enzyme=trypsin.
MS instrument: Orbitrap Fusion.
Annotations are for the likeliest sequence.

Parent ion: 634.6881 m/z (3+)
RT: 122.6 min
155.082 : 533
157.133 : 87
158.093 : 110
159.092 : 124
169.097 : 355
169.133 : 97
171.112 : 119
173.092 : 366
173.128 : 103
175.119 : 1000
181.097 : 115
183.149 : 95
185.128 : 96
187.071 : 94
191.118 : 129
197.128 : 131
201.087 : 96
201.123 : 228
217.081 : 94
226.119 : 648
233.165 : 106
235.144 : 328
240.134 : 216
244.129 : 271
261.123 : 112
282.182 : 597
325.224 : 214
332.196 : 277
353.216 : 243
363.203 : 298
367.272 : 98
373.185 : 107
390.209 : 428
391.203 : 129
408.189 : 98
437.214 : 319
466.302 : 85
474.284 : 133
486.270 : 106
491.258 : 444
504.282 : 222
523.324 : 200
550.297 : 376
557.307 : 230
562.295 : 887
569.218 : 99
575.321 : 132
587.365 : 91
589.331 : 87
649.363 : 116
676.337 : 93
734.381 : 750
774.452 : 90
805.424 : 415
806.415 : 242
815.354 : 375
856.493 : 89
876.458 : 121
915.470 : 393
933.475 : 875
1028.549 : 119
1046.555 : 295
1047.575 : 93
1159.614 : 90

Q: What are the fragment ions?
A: 175.119 y_1, 390.209 y_4, 491.258 y_5, 562.295 y_6, 734.381 y_8, 805.424 y_9, 876.458 y_10, 933.475 y_11, 1046.555 y_12, 173.092 b_2, 244.129 b_3, 391.203 b_4, 504.282 b_5, 575.321 b_6, 856.493 b_9, 158.093 y_1-NH3, 915.470 y_11-H2O, 1028.549 y_12-H2O, 155.082 b_2-H2O, 226.119 b_3-H2O, 373.185 b_4-H2O, 486.270 b_5-H2O, 557.307 b_6-H2O, 363.203 a_4, 157.133 int(LA-CO), 169.097 int(AP), 171.112 int(IG), 185.128 int(LA), 240.134 int(APA), 282.182 int(LAP), 332.196 int(AFL), 353.216 int(LAPA), 523.324 int(PALIGA)

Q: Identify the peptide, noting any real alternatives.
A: ATAFLAPALIGAATAATGSAR (99%)

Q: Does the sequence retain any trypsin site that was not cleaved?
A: Missed cleavages: none.

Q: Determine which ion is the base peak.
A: Peak m/z 175.119 -> y_1: the last residue (R), charge 1+.

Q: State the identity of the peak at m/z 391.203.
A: m/z 391.203 is labelled b_4, which refers to the first 4 residues (ATAF), charge 1+.